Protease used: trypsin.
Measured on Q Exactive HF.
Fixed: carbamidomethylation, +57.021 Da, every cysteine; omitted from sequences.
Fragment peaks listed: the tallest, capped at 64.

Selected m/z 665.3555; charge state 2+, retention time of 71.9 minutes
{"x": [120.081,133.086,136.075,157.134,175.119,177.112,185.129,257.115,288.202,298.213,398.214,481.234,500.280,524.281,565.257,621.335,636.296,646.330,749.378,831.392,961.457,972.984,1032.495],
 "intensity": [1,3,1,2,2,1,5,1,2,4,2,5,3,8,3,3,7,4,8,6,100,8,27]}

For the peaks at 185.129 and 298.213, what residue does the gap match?
The peaks are 113.084 apart, matching leucine or isoleucine (L/I) with residue mass 113.084.

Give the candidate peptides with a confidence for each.
ALLAPDLAQMMR
P(correct): 99%

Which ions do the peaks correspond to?
a2 157.134 | y1 175.119 | b2 185.129 | b3 298.213 | y8++ 481.234 | y4 565.257 | y5 636.296 | y6 749.378 | y8 961.457 | y9 1032.495